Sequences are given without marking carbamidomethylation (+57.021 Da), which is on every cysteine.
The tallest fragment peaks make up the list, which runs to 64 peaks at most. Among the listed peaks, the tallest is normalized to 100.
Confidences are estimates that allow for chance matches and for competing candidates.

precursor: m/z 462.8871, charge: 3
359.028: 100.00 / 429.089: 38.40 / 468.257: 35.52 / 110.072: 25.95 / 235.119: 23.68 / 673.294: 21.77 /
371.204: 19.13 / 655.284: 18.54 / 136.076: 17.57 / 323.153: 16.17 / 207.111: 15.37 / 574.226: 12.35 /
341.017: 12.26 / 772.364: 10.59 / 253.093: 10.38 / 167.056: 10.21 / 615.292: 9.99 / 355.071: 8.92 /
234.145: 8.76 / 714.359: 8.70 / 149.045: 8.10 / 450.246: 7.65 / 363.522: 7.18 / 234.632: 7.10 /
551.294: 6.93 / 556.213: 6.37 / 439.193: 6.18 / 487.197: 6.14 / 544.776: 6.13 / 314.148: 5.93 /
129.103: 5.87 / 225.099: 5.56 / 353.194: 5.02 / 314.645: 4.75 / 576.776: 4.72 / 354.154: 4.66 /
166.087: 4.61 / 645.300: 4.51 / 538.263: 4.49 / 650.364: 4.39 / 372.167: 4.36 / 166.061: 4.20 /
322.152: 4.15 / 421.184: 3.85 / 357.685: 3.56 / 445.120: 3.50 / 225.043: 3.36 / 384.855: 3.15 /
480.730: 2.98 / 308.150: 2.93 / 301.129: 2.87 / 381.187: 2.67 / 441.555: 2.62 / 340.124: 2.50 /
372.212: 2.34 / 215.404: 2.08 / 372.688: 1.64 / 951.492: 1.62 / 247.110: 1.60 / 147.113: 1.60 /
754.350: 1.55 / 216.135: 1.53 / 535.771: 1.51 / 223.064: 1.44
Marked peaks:
468.257 → y4
110.072 → immonium H
235.119 → PH internal
673.294 → b6
371.204 → y3
655.284 → b6-H2O
136.076 → immonium Y
207.111 → a2
574.226 → b5
772.364 → b7
253.093 → HD internal
615.292 → y5
234.145 → y2
714.359 → y6
450.246 → y4-H2O
234.632 → y4++
551.294 → y5-CH4SO
556.213 → b5-H2O
439.193 → HDSV internal
487.197 → b4
544.776 → y10-CH4SO++
129.103 → y1-H2O
225.099 → HS internal
353.194 → y3-H2O
576.776 → y10++
354.154 → b3-H2O
645.300 → a6
650.364 → y6-CH4SO
372.167 → b3
322.152 → PHS internal
357.685 → y6++
384.855 → y10+++
308.150 → y5++
301.129 → YH internal
441.555 → precursor-CH4SO+++
340.124 → HDS internal
951.492 → y9-CH4SO
247.110 → VM(ox) internal
147.113 → y1
754.350 → b7-H2O
216.135 → y2-H2O
ID: AYHDSVVM(ox)PHSK (prob. 99%)
Mods: oxidation on M8 | Elemental formula: C60H91N17O19S | Explained intensity: 59% | Cleavages seen: 10 of 11 | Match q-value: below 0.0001 | Taxon: Frankia alni | Residues whose order the peaks leave open: A1-Y2

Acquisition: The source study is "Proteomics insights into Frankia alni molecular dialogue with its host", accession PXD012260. This sample is of Frankia alni ACN14a origin. Conditions of this sample: strain: ACN14a. The digestion used trypsin. Note that the instrument was Q Exactive.